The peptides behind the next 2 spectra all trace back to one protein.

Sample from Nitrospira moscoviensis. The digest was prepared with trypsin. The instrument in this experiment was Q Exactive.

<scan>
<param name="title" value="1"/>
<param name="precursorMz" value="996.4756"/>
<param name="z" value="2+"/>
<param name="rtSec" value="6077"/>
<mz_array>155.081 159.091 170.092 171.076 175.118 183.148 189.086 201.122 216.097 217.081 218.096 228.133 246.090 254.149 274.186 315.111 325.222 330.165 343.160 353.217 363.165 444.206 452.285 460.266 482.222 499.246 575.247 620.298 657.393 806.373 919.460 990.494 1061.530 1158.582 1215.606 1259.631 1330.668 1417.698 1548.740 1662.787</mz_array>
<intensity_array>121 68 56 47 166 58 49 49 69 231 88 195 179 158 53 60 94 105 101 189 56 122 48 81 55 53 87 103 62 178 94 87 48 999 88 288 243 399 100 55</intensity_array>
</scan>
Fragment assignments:
y(1)	175.118
y(2)	274.186
y(3)	460.266
y(4)	620.298
y(5)	806.373
y(6)	919.460
y(7)	990.494
y(8)	1061.530
y(9)	1158.582
y(10)	1259.631
y(11)	1330.668
y(12)	1417.698
y(13)	1548.740
y(14)	1662.787
b(2)	217.081
b(3)	330.165
b(4)	444.206
b(5)	575.247
a(2)	189.086
int(NM-CO)	218.096
int(IN)	228.133
int(NM)	246.090
int(DIN)	343.160
int(PAAL)	353.217
immonium W	159.091
Peptide: TDINMSATPAALWC[Carbamidomethyl]WVR
Confidence: firm

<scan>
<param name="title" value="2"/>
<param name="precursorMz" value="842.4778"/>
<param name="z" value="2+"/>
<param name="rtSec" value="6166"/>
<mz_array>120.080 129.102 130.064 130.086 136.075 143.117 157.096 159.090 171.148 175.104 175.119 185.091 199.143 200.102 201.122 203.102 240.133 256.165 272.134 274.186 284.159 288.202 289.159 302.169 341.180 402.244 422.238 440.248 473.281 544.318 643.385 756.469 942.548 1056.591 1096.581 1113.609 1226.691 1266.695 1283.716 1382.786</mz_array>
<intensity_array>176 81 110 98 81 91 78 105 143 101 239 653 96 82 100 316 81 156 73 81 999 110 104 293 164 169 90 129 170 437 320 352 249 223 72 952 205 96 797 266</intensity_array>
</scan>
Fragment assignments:
y(1)	175.119
y(2)	289.159
y(3)	402.244
y(4)	473.281
y(5)	544.318
y(6)	643.385
y(7)	756.469
y(8)	942.548
y(9)	1056.591
y(10)	1113.609
y(11)	1226.691
y(12)	1283.716
y(13)	1382.786
b(2)	203.102
b(3)	302.169
y(2)-NH3	272.134
y(10)-NH3	1096.581
y(12)-NH3	1266.695
b(2)-H2O	185.091
b(3)-H2O	284.159
b(5)-H2O	440.248
int(VG-CO)	129.102
int(VG)	157.096
int(VV-CO)	171.148
int(VV)	199.143
int(TV)	201.122
int(VVG)	256.165
immonium W	159.090
Peptide: TTVVGIGNWLVAALNR
Confidence: firm

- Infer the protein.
  Dyp-type peroxidase (NITMOv2_0083, A0A0K2G6G9).

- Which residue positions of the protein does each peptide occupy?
  TTVVGIGNWLVAALNR (44-59), TDINMSATPAALWCWVR (73-89).

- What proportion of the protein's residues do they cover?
  33 of 294 amino acid residues (11%).